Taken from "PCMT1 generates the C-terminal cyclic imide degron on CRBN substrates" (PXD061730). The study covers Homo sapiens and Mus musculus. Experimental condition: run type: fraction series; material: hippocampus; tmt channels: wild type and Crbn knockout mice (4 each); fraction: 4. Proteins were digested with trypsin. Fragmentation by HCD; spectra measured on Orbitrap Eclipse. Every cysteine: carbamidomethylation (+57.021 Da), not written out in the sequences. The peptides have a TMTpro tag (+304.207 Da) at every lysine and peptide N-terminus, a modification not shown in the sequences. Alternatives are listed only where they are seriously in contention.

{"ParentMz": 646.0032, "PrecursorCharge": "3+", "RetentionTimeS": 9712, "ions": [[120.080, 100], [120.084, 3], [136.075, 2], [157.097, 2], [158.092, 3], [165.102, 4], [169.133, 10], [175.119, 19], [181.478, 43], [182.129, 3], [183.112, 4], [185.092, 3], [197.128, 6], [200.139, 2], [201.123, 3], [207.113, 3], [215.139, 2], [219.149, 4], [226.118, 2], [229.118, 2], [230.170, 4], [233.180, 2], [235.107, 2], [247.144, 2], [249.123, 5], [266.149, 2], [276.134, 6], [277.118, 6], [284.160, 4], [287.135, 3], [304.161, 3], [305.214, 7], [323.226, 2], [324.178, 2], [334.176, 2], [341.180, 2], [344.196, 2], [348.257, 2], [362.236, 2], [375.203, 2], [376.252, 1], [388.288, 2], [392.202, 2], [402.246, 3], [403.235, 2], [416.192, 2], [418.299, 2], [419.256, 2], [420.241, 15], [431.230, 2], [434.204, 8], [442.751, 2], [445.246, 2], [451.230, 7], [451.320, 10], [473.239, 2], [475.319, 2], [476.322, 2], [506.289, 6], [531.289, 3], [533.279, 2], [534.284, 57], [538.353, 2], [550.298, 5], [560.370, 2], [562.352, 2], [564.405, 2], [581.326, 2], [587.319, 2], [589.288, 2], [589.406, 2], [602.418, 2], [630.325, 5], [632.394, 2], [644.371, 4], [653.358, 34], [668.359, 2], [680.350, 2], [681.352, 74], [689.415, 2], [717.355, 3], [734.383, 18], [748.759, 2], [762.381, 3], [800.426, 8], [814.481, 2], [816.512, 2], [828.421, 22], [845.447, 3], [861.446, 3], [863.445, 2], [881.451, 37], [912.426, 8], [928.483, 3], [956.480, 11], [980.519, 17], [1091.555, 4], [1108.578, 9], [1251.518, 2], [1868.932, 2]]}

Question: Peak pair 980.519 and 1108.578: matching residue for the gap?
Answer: Peak-to-peak difference 128.059; matches glutamine (Q), residue mass 128.059.

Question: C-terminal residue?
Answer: Arginine, written R.

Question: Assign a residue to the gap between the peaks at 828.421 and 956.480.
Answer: Subtraction gives 128.059, which matches the residue mass of glutamine (Q) (128.059).

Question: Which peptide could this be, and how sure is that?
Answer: DNFFQVFSPVFER
Confidence: 0.99

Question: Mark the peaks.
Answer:
175.119,y1
304.161,y2
451.230,y3
226.118,y3^2
550.298,y4
324.178,y5^2
734.383,y6
881.451,y7
980.519,y8
1108.578,y9
420.241,b1
534.284,b2
681.352,b3
828.421,b4
956.480,b5
158.092,y1-NH3
287.135,y2-NH3
434.204,y3-NH3
630.325,y5-NH3
717.355,y6-NH3
863.445,y7-H2O
1091.555,y9-NH3
506.289,a2
653.358,a3
800.426,a4
928.483,a5
157.097,internal SP-CO
169.133,internal PV-CO
185.092,internal SP
197.128,internal PV
207.113,internal FS-CO
219.149,internal VF-CO
235.107,internal FS
247.144,internal VF
249.123,internal FE-CO
266.149,internal SPV-H2O
276.134,internal FQ
277.118,internal FE
284.160,internal SPV
334.176,internal VFS
344.196,internal PVF
375.203,internal FQV
431.230,internal VFSP
473.239,internal PVFE
120.080,imm. F
305.214,cleaved tag

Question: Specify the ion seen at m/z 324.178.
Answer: That peak, m/z 324.178, is y5^2: the last 5 residues (PVFER), charge 2+.

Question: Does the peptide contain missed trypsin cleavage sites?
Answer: No.

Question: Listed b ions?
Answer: b1, b2, b3, b4 and b5.

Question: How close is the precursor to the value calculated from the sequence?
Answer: The calculated m/z is 646.0023, so the error is +1.4 ppm.